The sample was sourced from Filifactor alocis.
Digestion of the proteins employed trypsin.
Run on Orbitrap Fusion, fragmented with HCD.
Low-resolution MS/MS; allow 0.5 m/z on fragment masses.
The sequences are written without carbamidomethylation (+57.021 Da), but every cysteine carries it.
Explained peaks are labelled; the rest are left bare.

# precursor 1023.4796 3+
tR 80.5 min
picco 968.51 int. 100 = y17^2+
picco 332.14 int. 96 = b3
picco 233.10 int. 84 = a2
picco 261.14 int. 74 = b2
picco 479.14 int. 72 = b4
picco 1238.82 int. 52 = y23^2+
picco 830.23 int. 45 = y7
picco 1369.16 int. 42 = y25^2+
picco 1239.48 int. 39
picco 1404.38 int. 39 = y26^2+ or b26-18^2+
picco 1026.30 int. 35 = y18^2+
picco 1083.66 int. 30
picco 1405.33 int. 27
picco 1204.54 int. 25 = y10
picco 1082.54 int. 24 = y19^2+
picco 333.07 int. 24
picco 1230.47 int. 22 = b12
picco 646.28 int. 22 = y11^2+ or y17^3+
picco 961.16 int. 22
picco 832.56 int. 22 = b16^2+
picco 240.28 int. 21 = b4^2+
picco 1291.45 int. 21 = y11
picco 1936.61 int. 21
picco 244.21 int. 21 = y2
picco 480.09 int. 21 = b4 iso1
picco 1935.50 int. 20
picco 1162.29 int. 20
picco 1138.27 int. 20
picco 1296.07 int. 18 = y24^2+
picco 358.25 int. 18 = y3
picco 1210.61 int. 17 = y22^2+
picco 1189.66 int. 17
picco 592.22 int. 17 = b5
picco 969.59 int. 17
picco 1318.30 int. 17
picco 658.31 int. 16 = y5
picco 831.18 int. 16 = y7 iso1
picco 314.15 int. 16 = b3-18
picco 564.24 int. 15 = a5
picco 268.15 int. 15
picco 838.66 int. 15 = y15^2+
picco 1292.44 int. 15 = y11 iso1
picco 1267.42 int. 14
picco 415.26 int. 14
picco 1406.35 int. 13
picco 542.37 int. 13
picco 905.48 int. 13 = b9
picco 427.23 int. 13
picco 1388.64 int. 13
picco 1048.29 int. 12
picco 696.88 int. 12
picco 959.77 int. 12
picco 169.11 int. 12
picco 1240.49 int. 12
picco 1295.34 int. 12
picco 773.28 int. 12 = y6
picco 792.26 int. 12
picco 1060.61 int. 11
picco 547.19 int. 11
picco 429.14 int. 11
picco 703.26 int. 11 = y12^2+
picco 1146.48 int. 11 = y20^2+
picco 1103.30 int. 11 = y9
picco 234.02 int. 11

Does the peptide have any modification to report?
Yes, this peptide carries oxidation on M1.

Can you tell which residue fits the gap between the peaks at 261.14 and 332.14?
Gap of 71.00 observed, consistent with residue mass 71.04 for alanine (A).

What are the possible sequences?
M[+15.9949]IAFIGGAQIDPYGNVNSTCIGDYHNPK - secure, 99%

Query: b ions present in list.
b2, b3, b4, b5, b9, b12 and b16.

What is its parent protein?
Glutaconate CoA-transferase subunit B (gctB, D6GTN2), residues 102 to 129.

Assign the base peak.
m/z 968.51 = y17^2+; the last 17 residues (PYGNVNSTCIGDYHNPK), charge 2+.